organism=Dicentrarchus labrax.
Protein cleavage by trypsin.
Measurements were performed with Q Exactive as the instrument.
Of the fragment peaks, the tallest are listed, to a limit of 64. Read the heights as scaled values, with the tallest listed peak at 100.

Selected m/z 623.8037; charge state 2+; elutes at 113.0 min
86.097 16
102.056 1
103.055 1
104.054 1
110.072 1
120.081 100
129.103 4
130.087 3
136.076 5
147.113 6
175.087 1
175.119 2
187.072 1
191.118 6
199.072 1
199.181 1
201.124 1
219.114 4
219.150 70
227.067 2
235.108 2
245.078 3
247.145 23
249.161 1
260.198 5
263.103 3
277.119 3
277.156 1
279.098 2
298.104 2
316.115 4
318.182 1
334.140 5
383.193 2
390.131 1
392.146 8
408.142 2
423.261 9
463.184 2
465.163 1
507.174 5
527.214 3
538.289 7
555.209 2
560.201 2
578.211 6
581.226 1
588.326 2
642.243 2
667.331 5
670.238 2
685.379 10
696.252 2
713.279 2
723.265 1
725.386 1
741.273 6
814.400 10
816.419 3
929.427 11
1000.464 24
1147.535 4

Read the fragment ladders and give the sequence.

The precursor at m/z 623.8037 with charge 2+ has a neutral mass of 1245.593 Da.

For the y series, read from the C-terminus and start from water plus a proton (19.018):
y1 147.113: +128.095 = K
y2 260.198: +113.085 = L/I
y3 423.261: +163.063 = Y
y4 538.289: +115.028 = D
y5 667.331: +129.042 = E
y6 814.400: +147.069 = F
y7 929.427: +115.027 = D
y8 1000.464: +71.037 = A
y9 1147.535: +147.071 = F
From the last y ion up to MH+: 99.07 = V

The b ladder begins at 1.007 (a proton) and is read from the N-terminus:
b2 247.145: +246.138 = maybe F + V; order not shown
b3 318.182: +71.037 = A

VFADFEDYIK, calculated mass 1245.592 Da, is the peptide that was matched. The steps do not tell L from I, so the letters chosen there are not shown by the ladders.

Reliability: very strong, 99%
Fragment annotation:
86.097  Imm-L/I
102.056  Imm-E
120.081  Imm-F
129.103  y1-H2O
130.087  y1-NH3
136.076  Imm-Y
147.113  y1
187.072  int. AD
191.118  int. FA-CO
219.114  int. FA
219.150  a2
227.067  int. ED-H2O
235.108  int. DF-CO
245.078  int. ED
247.145  b2
249.161  int. YI-CO
260.198  y2
263.103  int. DF
277.119  int. FE
277.156  int. YI
279.098  int. DY
318.182  b3
334.140  int. FAD
390.131  int. EDY-H2O
392.146  int. DFE
408.142  int. EDY
423.261  y3
463.184  int. ADFE
507.174  int. DFED
538.289  y4
555.209  int. FEDY
667.331  y5
814.400  y6
929.427  y7
1000.464  y8
1147.535  y9